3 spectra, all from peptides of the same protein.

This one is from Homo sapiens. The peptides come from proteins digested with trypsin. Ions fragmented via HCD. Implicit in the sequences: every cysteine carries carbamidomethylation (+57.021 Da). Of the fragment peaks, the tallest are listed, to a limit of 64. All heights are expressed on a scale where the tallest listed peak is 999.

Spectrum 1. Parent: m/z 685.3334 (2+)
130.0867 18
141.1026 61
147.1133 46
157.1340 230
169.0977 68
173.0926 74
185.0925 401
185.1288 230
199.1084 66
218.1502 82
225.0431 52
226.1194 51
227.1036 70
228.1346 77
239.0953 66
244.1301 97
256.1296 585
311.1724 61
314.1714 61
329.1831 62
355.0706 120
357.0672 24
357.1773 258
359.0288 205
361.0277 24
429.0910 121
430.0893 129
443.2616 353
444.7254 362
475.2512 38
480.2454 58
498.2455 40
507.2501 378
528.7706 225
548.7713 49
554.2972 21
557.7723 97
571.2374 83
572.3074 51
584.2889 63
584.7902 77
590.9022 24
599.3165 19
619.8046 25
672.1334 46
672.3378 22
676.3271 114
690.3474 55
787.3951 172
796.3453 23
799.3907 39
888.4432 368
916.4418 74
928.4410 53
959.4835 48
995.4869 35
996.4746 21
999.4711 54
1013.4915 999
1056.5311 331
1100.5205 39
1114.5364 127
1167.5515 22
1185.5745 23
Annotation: y1-NH3 at 130.0867 | y1 at 147.1133 | int(AT) at 173.0926 | b2 at 185.0925 | int(TP) at 199.1084 | y2 at 218.1502 | int(PQ) at 226.1194 | int(PE) at 227.1036 | a3 at 228.1346 | int(AAT) at 244.1301 | b3 at 256.1296 | y3-NH3 at 329.1831 | b4 at 357.1773 | y4 at 443.2616 | y9-H2O++ at 498.2455 | y9++ at 507.2501 | y10-H2O++ at 548.7713 | y5-H2O at 554.2972 | y10++ at 557.7723 | int(PESQE) at 571.2374 | y5 at 572.3074 | y11-H2O++ at 584.2889 | y11-H2O++ isotope at 584.7902 | y12-H2O++ at 619.8046 | prec-H2O++ at 676.3271 | y7 at 787.3951 | y8 at 916.4418 | y9-H2O at 995.4869 | y9 at 1013.4915 | y10 at 1114.5364 | y11 at 1185.5745
Peptide: [+42.0106]-AAATPESQEPQAK
Estimated probability: 99%

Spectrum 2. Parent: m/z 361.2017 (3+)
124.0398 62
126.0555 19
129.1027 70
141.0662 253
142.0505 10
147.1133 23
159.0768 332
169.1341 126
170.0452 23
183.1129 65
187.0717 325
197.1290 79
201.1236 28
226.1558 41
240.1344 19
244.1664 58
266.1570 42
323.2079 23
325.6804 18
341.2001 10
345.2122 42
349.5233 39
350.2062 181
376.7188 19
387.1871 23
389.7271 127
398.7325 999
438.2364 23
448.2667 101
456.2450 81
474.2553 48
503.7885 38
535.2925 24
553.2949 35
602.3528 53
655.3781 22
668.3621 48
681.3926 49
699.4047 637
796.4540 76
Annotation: y1-H2O at 129.1027 | y1 at 147.1133 | a2 at 159.0768 | int(VP-CO) at 169.1341 | b2 at 187.0717 | int(VP) at 197.1290 | y2-H2O at 226.1558 | y2 at 244.1664 | y7+++ at 266.1570 | int(PPK) at 323.2079 | y6-H2O++ at 341.2001 | y3 at 345.2122 | y6++ at 350.2062 | y7-H2O++ at 389.7271 | y7++ at 398.7325 | y8++ at 448.2667 | y4-H2O at 456.2450 | y4 at 474.2553 | y9-H2O++ at 503.7885 | int(PPKET) at 553.2949 | y5 at 602.3528 | y6-H2O at 681.3926 | y6 at 699.4047 | y7 at 796.4540
Peptide: GEVPPKETPK
Estimated probability: 99%

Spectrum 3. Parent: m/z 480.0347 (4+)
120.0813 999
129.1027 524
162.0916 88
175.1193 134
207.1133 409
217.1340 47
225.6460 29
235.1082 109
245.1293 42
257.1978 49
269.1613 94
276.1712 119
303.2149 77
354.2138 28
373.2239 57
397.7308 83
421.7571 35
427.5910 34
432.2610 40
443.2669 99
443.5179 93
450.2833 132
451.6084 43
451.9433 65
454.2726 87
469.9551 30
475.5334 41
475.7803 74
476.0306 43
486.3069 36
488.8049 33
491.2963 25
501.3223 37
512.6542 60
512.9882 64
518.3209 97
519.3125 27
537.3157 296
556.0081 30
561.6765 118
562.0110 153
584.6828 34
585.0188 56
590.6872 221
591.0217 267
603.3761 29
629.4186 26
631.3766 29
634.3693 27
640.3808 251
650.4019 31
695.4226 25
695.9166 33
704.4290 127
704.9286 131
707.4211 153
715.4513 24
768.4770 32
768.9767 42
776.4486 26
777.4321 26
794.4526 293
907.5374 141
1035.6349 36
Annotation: immonium F at 120.0813 | y1 at 175.1193 | a2 at 207.1133 | y3-NH3++ at 217.1340 | y3++ at 225.6460 | b2 at 235.1082 | int(PF) at 245.1293 | int(KK) at 257.1978 | y4++ at 269.1613 | int(FK) at 276.1712 | y2 at 303.2149 | y6++ at 354.2138 | int(KPF) at 373.2239 | y7++ at 397.7308 | y15++++ at 443.2669 | y15++++ isotope at 443.5179 | y3 at 450.2833 | y8++ at 454.2726 | y12+++ at 469.9551 | prec-H2O++++ at 475.5334 | prec-NH3++++ at 475.7803 | prec-NH3++++ isotope at 476.0306 | int(PFKL) at 486.3069 | int(SFKK) at 491.2963 | int(FKKP) at 501.3223 | y13+++ at 512.6542 | y13+++ isotope at 512.9882 | y9++ at 518.3209 | y4 at 537.3157 | y14+++ at 561.6765 | y14+++ isotope at 562.0110 | y15+++ at 590.6872 | y15+++ isotope at 591.0217 | y11-H2O++ at 631.3766 | b11++ at 634.3693 | y11++ at 640.3808 | y5 at 650.4019 | y12-H2O++ at 695.4226 | y12-NH3++ at 695.9166 | y12++ at 704.4290 | y12++ isotope at 704.9286 | y6 at 707.4211 | y13++ at 768.4770 | y13++ isotope at 768.9767 | y7-H2O at 776.4486 | y7-NH3 at 777.4321 | y7 at 794.4526 | y8 at 907.5374 | y9 at 1035.6349
Peptide: FSFKKPFKLSGLSFKR
Estimated probability: 99%

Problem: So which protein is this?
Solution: MARCKS-related protein (MARCKSL1, P49006).

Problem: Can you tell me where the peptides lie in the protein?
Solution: GEVPPKETPK (78-87), FSFKKPFKLSGLSFKR (92-107), AAATPESQEPQAK (145-157).

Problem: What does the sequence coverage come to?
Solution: 39 out of 195 residues (20%).